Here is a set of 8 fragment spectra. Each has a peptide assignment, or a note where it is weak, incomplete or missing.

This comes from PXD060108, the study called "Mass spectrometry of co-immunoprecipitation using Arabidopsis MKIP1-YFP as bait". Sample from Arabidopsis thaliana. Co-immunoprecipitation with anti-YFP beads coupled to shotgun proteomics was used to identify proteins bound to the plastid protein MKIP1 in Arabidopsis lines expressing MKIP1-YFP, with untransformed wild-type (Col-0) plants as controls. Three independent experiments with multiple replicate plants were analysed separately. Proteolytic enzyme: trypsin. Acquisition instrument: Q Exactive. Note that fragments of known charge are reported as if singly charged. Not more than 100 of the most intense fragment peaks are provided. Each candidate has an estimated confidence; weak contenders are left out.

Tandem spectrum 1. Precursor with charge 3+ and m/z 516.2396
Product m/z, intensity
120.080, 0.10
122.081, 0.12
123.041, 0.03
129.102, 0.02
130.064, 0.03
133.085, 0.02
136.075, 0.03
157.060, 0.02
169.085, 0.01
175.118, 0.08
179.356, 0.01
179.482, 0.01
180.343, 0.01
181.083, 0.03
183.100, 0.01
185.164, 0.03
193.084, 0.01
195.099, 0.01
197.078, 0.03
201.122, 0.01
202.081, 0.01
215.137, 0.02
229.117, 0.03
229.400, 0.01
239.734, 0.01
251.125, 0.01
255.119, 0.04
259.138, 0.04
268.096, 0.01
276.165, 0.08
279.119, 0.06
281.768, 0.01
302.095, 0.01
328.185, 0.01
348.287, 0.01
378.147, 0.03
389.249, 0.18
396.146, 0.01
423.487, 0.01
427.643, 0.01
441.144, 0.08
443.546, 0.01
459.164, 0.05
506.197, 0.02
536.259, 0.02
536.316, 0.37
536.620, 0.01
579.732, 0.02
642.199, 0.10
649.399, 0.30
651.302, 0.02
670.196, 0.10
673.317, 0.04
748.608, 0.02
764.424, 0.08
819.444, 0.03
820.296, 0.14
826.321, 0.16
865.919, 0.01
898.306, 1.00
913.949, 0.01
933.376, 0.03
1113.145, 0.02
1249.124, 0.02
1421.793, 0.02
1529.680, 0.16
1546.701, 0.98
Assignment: SNTEAELDLFLTR with a calcium ion in place of two protons (+37.947 Da); the site is not settled - probable, 90%
Annotation:
175.118: y1
276.165: y2
389.249: y3
536.316: y4
649.399: y5
764.424: y6
673.317: y11++
202.081: b2
670.196: b6
898.306: b8
259.138: y2-NH3
642.199: a6
1546.701: precursor
201.122: internal LD-CO
215.137: internal LT
229.117: internal LD
120.080: immonium F

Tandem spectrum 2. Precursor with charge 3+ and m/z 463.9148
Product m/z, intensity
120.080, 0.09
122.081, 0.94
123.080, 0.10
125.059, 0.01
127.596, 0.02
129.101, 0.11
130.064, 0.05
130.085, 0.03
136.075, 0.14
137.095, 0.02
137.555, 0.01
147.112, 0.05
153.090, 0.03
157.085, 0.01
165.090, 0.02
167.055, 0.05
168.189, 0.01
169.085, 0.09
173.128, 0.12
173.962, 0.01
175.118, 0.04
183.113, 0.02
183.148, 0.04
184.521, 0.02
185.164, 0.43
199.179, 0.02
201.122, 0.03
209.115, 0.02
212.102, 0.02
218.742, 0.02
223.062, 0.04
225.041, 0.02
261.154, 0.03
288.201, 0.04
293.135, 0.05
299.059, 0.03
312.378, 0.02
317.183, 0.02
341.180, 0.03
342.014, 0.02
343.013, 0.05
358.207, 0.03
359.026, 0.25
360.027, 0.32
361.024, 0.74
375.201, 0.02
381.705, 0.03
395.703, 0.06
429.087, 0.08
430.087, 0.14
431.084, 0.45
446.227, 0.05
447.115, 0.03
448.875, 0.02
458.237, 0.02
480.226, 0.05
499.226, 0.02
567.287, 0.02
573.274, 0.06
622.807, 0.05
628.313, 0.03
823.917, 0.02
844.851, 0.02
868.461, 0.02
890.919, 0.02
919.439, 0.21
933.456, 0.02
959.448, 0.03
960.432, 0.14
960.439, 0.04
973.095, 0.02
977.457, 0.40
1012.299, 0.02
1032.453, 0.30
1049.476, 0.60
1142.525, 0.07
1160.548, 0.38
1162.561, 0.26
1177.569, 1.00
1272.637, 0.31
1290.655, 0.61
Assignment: VISIPLEELPNK and a calcium ion in place of two protons (+37.947 Da), position not fixed by the fragments - probable, 90%
Annotation:
147.112: y1
261.154: y2
358.207: y3
977.457: y8
1177.569: y10
1290.655: y11
919.439: b8
129.101: y1-H2O
130.085: y1-NH3
341.180: y3-NH3
959.448: y8-H2O
960.432: y8-NH3
480.226: y8-H2O++
1160.548: y10-NH3
1272.637: y11-H2O
185.164: a2
458.237: precursor-NH3+++

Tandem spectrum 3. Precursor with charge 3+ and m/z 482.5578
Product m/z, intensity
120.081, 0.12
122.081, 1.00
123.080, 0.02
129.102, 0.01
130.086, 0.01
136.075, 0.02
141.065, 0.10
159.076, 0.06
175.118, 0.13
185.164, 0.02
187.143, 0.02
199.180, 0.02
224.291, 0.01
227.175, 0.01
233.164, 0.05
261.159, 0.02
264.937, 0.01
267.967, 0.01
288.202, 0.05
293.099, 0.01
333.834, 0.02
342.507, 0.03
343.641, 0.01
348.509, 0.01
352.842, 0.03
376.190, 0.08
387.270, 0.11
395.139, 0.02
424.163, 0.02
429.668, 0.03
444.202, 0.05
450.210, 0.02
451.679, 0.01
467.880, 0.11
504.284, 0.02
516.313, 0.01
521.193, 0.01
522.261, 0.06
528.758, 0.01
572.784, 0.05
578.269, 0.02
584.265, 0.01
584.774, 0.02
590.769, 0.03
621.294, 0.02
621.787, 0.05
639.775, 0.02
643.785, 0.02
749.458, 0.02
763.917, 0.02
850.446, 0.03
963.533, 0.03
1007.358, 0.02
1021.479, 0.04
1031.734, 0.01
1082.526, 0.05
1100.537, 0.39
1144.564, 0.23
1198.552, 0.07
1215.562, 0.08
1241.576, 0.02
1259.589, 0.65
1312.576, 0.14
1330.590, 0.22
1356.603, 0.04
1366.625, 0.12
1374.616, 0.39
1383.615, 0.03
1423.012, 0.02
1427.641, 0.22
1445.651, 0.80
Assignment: ADDTTQFLEVIR with a calcium ion in place of two protons (+37.947 Da); the site is not settled - probable, 90%
Annotation:
175.118: y1
288.202: y2
387.270: y3
522.261: y8++
1144.564: y9
572.784: y9++
1259.589: y10
1374.616: y11
1241.576: y10-H2O
621.294: y10-H2O++
621.787: y10-NH3++
1356.603: y11-H2O
159.076: a2
1445.651: precursor
120.081: immonium F

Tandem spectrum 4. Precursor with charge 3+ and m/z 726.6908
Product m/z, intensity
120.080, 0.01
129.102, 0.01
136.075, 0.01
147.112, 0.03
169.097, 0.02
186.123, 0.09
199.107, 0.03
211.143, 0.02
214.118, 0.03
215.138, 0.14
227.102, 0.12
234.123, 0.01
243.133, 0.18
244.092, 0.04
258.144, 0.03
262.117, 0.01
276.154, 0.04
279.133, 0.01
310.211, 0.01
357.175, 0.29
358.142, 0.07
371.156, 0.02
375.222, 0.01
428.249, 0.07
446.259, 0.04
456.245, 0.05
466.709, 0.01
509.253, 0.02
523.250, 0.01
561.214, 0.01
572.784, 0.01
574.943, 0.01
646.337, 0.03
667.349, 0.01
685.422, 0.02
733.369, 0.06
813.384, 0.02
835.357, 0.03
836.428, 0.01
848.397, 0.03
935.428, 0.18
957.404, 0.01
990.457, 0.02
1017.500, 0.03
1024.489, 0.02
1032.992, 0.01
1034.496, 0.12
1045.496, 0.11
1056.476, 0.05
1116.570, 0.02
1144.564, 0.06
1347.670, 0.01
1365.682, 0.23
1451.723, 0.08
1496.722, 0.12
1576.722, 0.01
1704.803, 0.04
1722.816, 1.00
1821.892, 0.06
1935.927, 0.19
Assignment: IENVPEMPLVVSDSAEAVEK plus a sodium ion in place of a proton (+21.982 Da), site not determined - probable, 90%
Annotation:
147.112: y1
276.154: y2
375.222: y3
446.259: y4
646.337: y6
733.369: y7
848.397: y8
935.428: y9
1034.496: y10
813.384: y15++
1722.816: y16
1821.892: y17
1935.927: y18
1032.992: y19++
243.133: b2
357.175: b3
456.245: b4
835.357: b7
1045.496: b9
1144.564: b10
129.102: y1-H2O
258.144: y2-H2O
428.249: y4-H2O
1704.803: y16-H2O
215.138: a2
1017.500: a9
1116.570: a10
186.123: internal NV-CO
211.143: internal PL
214.118: internal NV
244.092: internal EN
310.211: internal PLV

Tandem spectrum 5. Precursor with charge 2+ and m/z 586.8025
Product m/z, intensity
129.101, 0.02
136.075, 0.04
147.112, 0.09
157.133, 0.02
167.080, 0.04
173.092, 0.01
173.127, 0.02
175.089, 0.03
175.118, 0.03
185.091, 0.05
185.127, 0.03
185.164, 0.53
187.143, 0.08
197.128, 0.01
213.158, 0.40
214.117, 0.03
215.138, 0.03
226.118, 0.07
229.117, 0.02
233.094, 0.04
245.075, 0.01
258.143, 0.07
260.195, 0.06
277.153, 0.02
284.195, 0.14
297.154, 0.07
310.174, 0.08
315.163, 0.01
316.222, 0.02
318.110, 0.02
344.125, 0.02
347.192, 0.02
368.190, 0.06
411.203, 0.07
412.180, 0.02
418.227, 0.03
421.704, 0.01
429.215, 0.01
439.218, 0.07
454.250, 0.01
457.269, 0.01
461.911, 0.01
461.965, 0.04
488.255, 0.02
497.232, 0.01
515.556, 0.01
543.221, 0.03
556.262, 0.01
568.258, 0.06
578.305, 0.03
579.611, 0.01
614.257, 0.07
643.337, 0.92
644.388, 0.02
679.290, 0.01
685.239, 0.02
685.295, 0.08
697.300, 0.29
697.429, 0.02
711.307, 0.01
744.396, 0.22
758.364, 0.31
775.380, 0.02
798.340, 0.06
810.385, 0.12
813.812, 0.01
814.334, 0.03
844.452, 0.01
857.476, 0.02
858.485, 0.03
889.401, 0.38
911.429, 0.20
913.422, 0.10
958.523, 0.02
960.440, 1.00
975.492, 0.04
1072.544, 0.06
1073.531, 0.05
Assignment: VLAMDPQAAEK - confident, 99%
Precursor mass error: -0.2 ppm; Termini: one end was not made by the enzyme; Residues whose order the peaks leave open: P6-Q7, A9-E10
Annotation:
147.112: y1
347.192: y3
418.227: y4
643.337: y6
758.364: y7
889.401: y8
960.440: y9
1073.531: y10
213.158: b2
284.195: b3
129.101: y1-H2O
258.143: y2-H2O
185.164: a2
157.133: internal LA-CO
185.127: internal LA
226.118: internal PQ
297.154: internal PQA
318.110: internal AMD
344.125: internal MDP
368.190: internal PQAA
412.180: internal DPQA
497.232: internal PQAAE

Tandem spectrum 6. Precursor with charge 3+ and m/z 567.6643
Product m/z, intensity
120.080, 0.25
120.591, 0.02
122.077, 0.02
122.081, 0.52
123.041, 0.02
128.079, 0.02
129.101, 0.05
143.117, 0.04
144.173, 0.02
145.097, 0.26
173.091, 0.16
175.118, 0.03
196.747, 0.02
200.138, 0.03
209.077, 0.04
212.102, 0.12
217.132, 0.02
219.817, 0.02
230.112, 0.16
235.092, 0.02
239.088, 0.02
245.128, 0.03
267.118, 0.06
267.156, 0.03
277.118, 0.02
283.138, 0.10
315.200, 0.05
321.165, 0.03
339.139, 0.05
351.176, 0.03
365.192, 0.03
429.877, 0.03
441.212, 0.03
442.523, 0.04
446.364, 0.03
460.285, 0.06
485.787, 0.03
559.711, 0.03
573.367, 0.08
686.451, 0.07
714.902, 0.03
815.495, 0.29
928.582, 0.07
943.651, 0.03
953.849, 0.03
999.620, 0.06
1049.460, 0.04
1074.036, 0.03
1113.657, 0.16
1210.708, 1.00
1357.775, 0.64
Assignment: TAGIFPNAIEILAGGKK picked at isotope +1 - confident, 99%
Residues whose order the peaks leave open: T1-A2, A13-K17
Annotation:
460.285: y5
573.367: y6
686.451: y7
815.495: y8
928.582: y9
999.620: y10
1113.657: y11
1210.708: y12
1357.775: y13
173.091: b2
230.112: b3
129.101: y1-H2O
315.200: y3-NH3
212.102: b3-H2O
145.097: a2
217.132: internal FP-CO
245.128: internal FP
283.138: internal PNA
120.080: immonium F

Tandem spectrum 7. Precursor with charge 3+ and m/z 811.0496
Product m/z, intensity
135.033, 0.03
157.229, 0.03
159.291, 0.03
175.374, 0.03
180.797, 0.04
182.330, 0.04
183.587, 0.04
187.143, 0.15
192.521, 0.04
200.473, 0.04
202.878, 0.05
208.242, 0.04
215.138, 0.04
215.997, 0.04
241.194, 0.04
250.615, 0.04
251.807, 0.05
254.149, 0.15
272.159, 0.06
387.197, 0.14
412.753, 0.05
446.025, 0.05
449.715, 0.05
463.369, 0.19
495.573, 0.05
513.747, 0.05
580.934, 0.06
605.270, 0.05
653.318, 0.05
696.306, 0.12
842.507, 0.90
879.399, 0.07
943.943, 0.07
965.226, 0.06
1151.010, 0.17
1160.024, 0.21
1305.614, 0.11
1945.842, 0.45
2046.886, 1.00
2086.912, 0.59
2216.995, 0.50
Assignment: unknown

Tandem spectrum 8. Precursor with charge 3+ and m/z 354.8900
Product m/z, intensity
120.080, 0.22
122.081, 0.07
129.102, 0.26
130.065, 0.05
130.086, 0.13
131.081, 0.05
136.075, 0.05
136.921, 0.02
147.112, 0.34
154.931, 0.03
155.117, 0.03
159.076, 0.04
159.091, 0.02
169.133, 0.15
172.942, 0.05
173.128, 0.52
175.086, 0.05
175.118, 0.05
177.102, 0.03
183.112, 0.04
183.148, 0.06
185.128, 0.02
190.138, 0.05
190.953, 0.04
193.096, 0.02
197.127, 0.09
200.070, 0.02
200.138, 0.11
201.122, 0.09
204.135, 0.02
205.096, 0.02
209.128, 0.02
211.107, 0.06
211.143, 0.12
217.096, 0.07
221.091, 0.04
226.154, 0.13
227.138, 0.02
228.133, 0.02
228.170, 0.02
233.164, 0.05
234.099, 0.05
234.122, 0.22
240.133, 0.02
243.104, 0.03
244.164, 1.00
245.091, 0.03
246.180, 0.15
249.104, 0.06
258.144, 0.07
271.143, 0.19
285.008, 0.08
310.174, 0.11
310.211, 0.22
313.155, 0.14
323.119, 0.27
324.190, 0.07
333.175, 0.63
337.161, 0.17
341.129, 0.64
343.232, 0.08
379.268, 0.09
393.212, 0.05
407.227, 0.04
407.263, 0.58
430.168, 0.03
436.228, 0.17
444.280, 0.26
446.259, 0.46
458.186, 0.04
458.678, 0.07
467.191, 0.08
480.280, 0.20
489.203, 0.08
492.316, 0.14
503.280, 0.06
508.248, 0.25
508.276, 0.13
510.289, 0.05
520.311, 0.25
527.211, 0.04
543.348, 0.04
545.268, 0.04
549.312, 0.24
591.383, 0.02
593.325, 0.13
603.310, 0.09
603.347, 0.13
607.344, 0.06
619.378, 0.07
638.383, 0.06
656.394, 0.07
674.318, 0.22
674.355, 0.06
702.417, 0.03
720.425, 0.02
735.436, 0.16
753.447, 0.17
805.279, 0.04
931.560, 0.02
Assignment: LPVPP[+15.9949]VTVPK - probable, 90%
Precursor mass error: -0.3 ppm; Residues whose order the peaks leave open: L1-P2
Annotation:
147.112: y1
244.164: y2
343.232: y3
444.280: y4
543.348: y5
656.394: y6
753.447: y7
211.143: b2
310.211: b3
407.263: b4
520.311: b5
619.378: b6
720.425: b7
129.102: y1-H2O
130.086: y1-NH3
226.154: y2-H2O
227.138: y2-NH3
638.383: y6-H2O
735.436: y7-H2O
931.560: y9-H2O
702.417: b7-H2O
183.148: a2
379.268: a4
492.316: a5
591.383: a6
310.174: internal VPP[+15.9949]
407.227: internal PVPP[+15.9949]
510.289: internal PP[+15.9949]VTV
607.344: internal PVPP[+15.9949]VT